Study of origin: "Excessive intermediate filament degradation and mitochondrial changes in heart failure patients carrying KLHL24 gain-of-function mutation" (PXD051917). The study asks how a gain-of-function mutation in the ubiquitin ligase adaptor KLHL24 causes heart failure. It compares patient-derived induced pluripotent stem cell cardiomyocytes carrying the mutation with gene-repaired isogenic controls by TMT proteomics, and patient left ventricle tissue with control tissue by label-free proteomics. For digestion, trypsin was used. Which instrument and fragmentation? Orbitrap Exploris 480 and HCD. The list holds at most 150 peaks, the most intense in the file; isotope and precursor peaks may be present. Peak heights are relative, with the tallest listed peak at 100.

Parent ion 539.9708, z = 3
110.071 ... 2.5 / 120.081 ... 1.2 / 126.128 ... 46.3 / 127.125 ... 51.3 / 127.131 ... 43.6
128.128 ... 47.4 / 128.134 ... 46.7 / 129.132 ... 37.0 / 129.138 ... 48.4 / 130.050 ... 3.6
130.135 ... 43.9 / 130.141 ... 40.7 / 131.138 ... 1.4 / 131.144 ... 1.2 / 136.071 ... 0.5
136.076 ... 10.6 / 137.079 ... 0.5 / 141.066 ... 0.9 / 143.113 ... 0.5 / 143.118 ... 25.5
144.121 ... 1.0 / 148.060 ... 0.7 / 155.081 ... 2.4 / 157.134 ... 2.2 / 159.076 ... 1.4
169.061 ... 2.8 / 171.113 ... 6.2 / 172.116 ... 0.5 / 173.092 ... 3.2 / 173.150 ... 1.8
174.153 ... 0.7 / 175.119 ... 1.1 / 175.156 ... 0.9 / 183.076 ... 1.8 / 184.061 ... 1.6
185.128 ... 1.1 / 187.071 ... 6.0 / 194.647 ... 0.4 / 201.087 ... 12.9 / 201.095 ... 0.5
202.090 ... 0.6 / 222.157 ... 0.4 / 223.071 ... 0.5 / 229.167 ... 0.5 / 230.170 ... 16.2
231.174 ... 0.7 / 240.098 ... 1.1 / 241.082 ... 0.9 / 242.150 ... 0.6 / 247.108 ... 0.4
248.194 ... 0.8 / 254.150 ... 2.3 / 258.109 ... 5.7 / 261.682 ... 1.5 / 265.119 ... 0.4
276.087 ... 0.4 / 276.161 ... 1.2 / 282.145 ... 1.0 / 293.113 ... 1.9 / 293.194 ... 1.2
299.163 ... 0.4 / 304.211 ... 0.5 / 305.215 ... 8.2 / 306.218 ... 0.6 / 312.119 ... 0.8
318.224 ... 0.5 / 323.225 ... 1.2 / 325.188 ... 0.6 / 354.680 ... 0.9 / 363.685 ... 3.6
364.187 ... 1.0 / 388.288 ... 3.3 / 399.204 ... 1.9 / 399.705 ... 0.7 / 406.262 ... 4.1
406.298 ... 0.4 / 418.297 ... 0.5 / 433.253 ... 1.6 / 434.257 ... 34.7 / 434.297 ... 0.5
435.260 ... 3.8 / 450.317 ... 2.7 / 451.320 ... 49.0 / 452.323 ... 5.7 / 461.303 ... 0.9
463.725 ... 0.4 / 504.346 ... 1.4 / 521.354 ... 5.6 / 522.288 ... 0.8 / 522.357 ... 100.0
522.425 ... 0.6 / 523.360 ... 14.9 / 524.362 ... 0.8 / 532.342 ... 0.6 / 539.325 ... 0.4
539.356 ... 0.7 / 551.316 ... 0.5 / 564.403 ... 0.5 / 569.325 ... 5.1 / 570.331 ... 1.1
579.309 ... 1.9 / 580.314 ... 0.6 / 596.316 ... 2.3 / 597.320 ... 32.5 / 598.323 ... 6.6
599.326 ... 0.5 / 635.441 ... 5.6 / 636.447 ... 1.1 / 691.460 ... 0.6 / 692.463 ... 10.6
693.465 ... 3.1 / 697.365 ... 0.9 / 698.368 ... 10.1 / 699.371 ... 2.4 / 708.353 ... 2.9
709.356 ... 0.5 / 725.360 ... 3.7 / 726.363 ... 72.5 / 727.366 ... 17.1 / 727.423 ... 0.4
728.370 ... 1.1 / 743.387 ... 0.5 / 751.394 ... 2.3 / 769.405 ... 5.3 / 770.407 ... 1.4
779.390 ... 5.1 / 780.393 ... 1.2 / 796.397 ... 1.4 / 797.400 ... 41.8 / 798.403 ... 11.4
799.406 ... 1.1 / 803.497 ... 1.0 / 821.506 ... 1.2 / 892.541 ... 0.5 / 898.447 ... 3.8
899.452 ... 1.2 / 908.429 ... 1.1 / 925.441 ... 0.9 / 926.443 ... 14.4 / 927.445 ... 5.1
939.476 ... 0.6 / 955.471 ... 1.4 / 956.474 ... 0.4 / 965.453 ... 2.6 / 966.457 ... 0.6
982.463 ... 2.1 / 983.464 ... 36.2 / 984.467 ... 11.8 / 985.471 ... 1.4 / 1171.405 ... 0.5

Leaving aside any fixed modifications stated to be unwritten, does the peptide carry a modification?
Yes, specifically a TMTpro tag on the N-terminus and a TMTpro tag on K9.

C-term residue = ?
K = lysine.

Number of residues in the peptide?
Its length is 9 residues.

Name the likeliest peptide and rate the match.
[TMTpro]-EYEAEGIAK[TMTpro]
Reliability: 99%

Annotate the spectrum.
reporter ion 126.13, reporter ion 127.13, reporter ion 127.13, reporter ion 128.13, reporter ion 128.13, reporter ion 129.13, reporter ion 129.14, reporter ion 130.14, reporter ion 130.14, reporter ion 131.14, reporter ion 131.14, Imm-Y 136.08, Imm-Y isotope 137.08, int GI-CO 143.12, int GI-CO isotope 144.12, int IA-CO 157.13, int EG-CO 159.08, int EG-H2O 169.06, int GI 171.11, int GI isotope 172.12, int EA-CO 173.09, int EA-H2O 183.08, int IA 185.13, int EG 187.07, int EA 201.09, int EA isotope 202.09, int AEG-H2O 240.10, int GIA 242.15, int AEG 258.11, y2++ 261.68, int YE-CO 265.12, int YE 293.11, whole tag 305.22, whole tag isotope 306.22, y3++ 318.22, a1 406.26, b1 434.26, y1-NH3 434.30, b1 isotope 435.26, y1 451.32, y1 isotope 452.32, y2-H2O 504.35, y2 522.36, y2 isotope 523.36, y2 2nd isotope 524.36, a2 569.33, a2 isotope 570.33, b2-H2O 579.31, b2-H2O isotope 580.31, b2 597.32, b2 isotope 598.32, b2 2nd isotope 599.33, y3 635.44, y3 isotope 636.45, y4 692.46, y4 isotope 693.47, a3 698.37, a3 isotope 699.37, b3-H2O 708.35, b3-H2O isotope 709.36, b3 726.36, b3 isotope 727.37, b3 2nd isotope 728.37, a4 769.41, a4 isotope 770.41, b4-H2O 779.39, b4-H2O isotope 780.39, b4 797.40, b4 isotope 798.40, b4 2nd isotope 799.41, y5-H2O 803.50, y5 821.51, y6 892.54, a5 898.45, a5 isotope 899.45, b5-H2O 908.43, b5 926.44, b5 isotope 927.45, a6 955.47, a6 isotope 956.47, b6-H2O 965.45, b6-H2O isotope 966.46, b6 983.46, b6 isotope 984.47, b6 2nd isotope 985.47

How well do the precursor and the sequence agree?
m/z calculated: 539.9708. Resulting error: -0.1 ppm.

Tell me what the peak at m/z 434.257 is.
m/z 434.257 = b1; the first residue (E), charge 1+.

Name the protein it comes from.
Methylcrotonoyl-CoA carboxylase beta chain, mitochondrial (MCCC2, Q9HCC0), residues 412 to 420.